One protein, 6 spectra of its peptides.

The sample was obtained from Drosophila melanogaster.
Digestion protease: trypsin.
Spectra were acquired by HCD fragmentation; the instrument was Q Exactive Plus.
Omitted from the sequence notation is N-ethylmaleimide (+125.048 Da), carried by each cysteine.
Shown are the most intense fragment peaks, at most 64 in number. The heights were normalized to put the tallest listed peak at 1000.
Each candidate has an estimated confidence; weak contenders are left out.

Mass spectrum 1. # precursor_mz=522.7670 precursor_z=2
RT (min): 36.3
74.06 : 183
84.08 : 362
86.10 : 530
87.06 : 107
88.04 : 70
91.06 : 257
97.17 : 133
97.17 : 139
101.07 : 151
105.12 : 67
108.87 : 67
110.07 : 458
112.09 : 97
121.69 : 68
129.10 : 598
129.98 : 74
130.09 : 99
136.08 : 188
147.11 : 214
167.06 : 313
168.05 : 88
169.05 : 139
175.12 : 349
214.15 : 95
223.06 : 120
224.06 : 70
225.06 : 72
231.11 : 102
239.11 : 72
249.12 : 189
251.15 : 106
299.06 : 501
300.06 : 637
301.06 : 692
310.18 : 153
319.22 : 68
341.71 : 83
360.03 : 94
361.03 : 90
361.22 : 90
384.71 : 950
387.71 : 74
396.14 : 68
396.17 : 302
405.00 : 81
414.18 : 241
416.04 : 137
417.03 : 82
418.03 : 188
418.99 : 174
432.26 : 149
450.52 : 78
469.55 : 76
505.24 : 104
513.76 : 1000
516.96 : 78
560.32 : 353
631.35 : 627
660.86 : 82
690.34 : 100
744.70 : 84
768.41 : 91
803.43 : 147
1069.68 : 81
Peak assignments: Imm-Q 101.07, Imm-H 110.07, Imm-R-NH3 112.09, y1 175.12, a2 249.12, y3 361.22, y7²⁺ 384.71, b3-H2O 396.17, b3 414.18, y4 432.26, parent-H2O²⁺ 513.76, y5 560.32, y6 631.35, y7 768.41
Potential peptides:
1. EFHAQASVR: 0.99

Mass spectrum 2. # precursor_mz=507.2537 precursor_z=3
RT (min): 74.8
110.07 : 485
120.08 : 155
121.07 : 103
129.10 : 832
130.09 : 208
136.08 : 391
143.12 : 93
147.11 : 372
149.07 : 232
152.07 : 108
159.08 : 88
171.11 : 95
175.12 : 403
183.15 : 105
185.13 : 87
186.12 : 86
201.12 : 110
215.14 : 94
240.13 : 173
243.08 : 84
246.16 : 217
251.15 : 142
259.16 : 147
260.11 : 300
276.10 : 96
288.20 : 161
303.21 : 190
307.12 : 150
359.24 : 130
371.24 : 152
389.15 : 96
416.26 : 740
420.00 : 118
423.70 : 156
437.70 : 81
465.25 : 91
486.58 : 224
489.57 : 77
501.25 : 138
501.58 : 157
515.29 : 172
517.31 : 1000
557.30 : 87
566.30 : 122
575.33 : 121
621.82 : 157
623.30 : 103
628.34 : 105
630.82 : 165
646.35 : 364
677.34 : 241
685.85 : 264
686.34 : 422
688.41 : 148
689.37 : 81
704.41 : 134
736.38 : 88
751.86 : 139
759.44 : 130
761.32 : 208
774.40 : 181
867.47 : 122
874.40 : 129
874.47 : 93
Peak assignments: internal-GL-CO 143.12, internal-TG 159.08, internal-GL 171.11, y1 175.12, internal-LA 185.13, b2-NH3 243.08, y2 246.16, y5²⁺ 259.16, b2 260.11, y3 359.24, b3 389.15, y4 416.26, b7²⁺ 437.70, parent-H2O³⁺ 501.25, parent-NH3³⁺ 501.58, y5 517.31, y10-H2O²⁺ 557.30, y10²⁺ 566.30, y11-H2O²⁺ 621.82, y6-H2O 628.34, y11²⁺ 630.82, y6 646.35, y12-H2O²⁺ 685.85, y12-NH3²⁺ 686.34, y7 759.44, b6 761.32, b7 874.40, y8 874.47
Potential peptides:
1. MQEKEDLETGLAR: 0.99

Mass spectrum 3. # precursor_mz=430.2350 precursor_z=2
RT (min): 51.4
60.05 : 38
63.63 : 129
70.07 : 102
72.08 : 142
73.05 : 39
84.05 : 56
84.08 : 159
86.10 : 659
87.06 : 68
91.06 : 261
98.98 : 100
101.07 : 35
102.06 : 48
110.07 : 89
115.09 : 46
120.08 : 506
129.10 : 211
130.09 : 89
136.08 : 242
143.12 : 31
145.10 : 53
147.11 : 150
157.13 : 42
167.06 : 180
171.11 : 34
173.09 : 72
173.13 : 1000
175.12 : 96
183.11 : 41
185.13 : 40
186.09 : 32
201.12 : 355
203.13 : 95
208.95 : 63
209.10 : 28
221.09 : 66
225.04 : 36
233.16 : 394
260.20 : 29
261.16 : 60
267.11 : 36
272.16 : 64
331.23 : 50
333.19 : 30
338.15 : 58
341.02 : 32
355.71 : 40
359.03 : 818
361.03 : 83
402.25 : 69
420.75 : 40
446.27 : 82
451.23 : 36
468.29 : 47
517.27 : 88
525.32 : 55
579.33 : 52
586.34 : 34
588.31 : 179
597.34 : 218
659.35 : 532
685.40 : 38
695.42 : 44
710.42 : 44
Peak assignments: a1 60.05, Imm-L/I 86.10, Imm-N 87.06, a2 173.13, y1 175.12, b2-H2O 183.11, b2 201.12, b3 272.16, y3 402.25, y4 517.27, y5 588.31, y6 659.35
Potential peptides:
1. SLAADNIR: 0.98

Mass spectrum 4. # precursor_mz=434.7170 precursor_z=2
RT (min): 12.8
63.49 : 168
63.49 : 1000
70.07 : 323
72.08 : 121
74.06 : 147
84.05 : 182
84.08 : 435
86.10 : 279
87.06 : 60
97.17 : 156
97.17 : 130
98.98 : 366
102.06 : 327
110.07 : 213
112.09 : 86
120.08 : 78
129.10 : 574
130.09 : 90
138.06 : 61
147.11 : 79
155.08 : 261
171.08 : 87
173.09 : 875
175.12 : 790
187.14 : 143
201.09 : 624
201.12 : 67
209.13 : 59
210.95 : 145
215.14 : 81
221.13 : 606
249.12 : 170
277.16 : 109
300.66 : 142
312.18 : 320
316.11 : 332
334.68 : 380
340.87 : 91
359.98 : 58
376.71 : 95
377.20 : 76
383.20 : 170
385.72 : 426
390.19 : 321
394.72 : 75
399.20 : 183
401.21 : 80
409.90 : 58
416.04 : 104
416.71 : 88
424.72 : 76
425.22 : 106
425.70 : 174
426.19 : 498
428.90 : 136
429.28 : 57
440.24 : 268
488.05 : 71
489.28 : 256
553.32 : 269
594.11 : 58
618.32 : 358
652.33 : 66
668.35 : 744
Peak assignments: Imm-E-H2O 84.05, Imm-L/I 86.10, Imm-E 102.06, Imm-H 110.07, Imm-R-NH3 112.09, a2 173.09, y1 175.12, b2 201.09, y4²⁺ 277.16, y2 312.18, b3 316.11, y5²⁺ 334.68, y6-H2O²⁺ 390.19, y6²⁺ 399.20, y3 440.24, y4 553.32, y5 668.35
Potential peptides:
1. AEDLQHR: 0.99

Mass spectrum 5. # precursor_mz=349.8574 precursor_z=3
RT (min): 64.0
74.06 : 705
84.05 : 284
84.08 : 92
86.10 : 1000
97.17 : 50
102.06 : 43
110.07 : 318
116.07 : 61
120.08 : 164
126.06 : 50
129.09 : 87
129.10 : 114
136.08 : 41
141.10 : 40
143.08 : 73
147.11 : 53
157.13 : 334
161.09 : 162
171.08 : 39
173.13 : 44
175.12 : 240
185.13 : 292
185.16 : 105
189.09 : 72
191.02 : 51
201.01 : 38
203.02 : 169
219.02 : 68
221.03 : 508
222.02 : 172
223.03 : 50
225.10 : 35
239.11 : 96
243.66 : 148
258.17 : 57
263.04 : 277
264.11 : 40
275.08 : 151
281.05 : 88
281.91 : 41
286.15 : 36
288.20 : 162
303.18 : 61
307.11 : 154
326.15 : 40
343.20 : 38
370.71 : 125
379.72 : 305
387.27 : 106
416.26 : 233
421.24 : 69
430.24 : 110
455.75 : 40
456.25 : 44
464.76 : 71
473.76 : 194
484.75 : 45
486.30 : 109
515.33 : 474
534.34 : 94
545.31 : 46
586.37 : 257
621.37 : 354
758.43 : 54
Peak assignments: a1 74.06, Imm-L/I 86.10, Imm-H 110.07, Imm-F 120.08, a2 161.09, b2-H2O 171.08, y1 175.12, b2 189.09, internal-HS 225.10, internal-TH 239.11, y2 288.20, internal-STH 326.15, y6-H2O²⁺ 370.71, y6²⁺ 379.72, y3 387.27, y7-H2O²⁺ 421.24, y7²⁺ 430.24, y8-H2O²⁺ 464.76, y8²⁺ 473.76, y4 534.34, y5 621.37, y6 758.43
Potential peptides:
1. TSTHSFVLR: 0.99

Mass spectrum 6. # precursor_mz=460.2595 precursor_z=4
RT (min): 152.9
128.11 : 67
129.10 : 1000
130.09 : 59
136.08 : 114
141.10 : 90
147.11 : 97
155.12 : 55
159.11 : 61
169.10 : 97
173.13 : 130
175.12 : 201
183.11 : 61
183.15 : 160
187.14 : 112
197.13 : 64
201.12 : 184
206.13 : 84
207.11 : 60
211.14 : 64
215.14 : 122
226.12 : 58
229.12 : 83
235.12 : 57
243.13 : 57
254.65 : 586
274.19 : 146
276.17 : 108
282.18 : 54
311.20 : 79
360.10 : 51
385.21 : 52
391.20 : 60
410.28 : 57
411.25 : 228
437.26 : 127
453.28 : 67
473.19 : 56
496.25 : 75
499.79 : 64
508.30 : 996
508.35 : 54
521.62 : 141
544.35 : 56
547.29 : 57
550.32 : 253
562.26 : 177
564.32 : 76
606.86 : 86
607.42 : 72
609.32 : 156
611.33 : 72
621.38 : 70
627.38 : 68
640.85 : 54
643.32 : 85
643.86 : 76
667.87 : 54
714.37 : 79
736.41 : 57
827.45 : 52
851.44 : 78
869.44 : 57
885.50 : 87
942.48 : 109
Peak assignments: y1 175.12, internal-IP-CO 183.15, internal-DL-CO 201.12, y3²⁺ 206.13, internal-IP 211.14, internal-LE-CO 215.14, internal-DL 229.12, internal-PH 235.12, internal-LE 243.13, y4²⁺ 254.65, y2 274.19, b2 276.17, y5²⁺ 311.20, internal-EDD 360.10, b3 391.20, y3 411.25, internal-LEDD 473.19, y4 508.30, y13³⁺ 521.62, y9²⁺ 547.29, y14³⁺ 564.32, b10²⁺ 609.32, y10²⁺ 611.33, y5 621.38, y11²⁺ 667.87, y6 736.41, y7 851.44
Potential peptides:
1. FKDLLKLEDDIPHVR: 0.99

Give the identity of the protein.
Dishevelled associated activator of morphogenesis, isoform D (DAAM, M9MSM5).

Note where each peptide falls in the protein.
TSTHSFVLR (459-467), SLAADNIR (527-534), MQEKEDLETGLAR (814-826), AEDLQHR (852-858), FKDLLKLEDDIPHVR (1212-1226), EFHAQASVR (1275-1283).

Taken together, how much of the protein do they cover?
A total of 61 of 1463 residues (4%).